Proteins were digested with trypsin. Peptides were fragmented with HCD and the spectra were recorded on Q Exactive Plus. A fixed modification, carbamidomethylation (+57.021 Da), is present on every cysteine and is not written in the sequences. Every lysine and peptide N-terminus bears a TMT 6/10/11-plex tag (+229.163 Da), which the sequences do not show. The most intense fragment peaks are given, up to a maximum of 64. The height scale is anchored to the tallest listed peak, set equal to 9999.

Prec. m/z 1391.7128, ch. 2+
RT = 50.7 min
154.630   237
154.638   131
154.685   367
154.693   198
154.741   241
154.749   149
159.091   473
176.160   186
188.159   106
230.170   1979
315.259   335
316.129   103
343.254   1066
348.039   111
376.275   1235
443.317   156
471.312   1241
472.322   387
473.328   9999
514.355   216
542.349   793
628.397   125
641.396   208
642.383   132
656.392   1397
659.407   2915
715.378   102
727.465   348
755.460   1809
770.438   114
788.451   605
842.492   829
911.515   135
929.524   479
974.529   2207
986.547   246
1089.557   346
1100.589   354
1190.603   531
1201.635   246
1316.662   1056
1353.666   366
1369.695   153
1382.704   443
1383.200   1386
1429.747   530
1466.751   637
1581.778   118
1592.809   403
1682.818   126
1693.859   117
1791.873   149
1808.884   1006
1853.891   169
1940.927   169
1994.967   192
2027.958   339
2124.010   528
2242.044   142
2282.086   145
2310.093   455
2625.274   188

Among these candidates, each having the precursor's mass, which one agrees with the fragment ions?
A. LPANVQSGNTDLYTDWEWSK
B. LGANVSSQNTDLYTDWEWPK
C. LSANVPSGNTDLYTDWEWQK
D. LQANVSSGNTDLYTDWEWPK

The answer is D. Matches (b and y ions) = 2 for A, 24 for B, 3 for C and 32 for D.

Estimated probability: 0.99
Ion assignments:
ion	m/z
y1	376.275
y2	473.328
y3	659.407
y4	788.451
y5	974.529
y6	1089.557
y7	1190.603
y8	1353.666
y9	1466.751
y10	1581.778
y11	1682.818
y13	1853.891
y14	1940.927
y15	2027.958
b1	343.254
b2	471.312
b3	542.349
b4	656.392
b5	755.460
b6	842.492
b7	929.524
b8	986.547
b9	1100.589
b10	1201.635
b11	1316.662
b12	1429.747
b13	1592.809
b14	1693.859
b15	1808.884
b16	1994.967
b17	2124.010
b18	2310.093
y3-18	641.396
y3-17	642.383
y4-18	770.438
b7-18	911.515
b15-17	1791.873
a1	315.259
a2	443.317
a3	514.355
a4	628.397
a5	727.465
a18	2282.086
prec-18(2+)	1382.704
prec-17(2+)	1383.200
int. WE	316.129
imm(W)	159.091
cleaved tag	230.170